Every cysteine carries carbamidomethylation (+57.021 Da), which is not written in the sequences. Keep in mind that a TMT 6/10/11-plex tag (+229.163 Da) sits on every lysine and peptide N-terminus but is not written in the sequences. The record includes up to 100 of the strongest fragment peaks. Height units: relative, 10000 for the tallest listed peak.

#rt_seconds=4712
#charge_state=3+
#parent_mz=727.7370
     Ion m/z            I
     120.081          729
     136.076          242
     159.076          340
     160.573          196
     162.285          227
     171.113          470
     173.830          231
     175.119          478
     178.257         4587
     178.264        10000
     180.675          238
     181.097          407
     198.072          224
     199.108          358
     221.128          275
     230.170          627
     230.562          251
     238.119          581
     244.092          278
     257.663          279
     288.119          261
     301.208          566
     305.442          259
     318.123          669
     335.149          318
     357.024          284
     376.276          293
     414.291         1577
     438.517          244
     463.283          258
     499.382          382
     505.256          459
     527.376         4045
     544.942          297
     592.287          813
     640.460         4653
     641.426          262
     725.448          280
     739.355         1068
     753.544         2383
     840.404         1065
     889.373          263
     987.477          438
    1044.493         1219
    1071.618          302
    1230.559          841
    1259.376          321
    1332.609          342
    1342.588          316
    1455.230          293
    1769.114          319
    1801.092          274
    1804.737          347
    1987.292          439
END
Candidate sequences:
* ALLLLPTGEGFTFSGICR (prob. 0.99)
PTMs: only the fixed ones | Elemental formula: C97[13C]4H162N23[15N]O27S | Error: +1.2 ppm | Share of listed intensity explained: 52% | Backbone bonds with an ion: 14 of 17 | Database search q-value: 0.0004 | Measured neutral mass: 2180.189 Da | Order not shown by the fragments: P6-T7, G8-E9, G15-I16
Assigned peaks: 120.081 (imm. F); 159.076 (int TG); 171.113 (int GI); 175.119 (y1); 181.097 (int PT-H2O); 199.108 (int PT); 230.170 (intact tag); 244.092 (int GEG); 288.119 (int TGE); 301.208 (b1); 318.123 (y2-NH3); 335.149 (y2); 414.291 (b2); 499.382 (a3); 505.256 (y4); 527.376 (b3); 592.287 (y5); 640.460 (b4); 739.355 (y6); 753.544 (b5); 840.404 (y7); 987.477 (y8); 1044.493 (y9); 1230.559 (y11)

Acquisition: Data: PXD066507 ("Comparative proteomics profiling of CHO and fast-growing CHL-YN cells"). The sample was taken from Cricetulus griseus. The study compares the proteomes of antibody-producing Chinese hamster lung (CHL-YN) cells, antibody-producing CHO-K1 cells and Chinese hamster lung tissue. The aim is to find which features of the fast-growing CHL-YN host come from the tissue and which are unique to the cell line. Biological triplicates of each group were TMT10plex-labelled, pooled and fractionated into 24 fractions, so each run holds all groups. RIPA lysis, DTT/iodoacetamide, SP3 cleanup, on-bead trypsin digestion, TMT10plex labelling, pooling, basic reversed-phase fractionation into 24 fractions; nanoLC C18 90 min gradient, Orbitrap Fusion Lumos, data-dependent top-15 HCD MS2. Experimental condition: tmt channels: CHO-K1-IgG cells, CHL-YN-IgG cells, lung tissue (triplicates); fraction: 23. Proteolysis was carried out with trypsin. How were the spectra acquired? On Orbitrap Fusion Lumos, using HCD.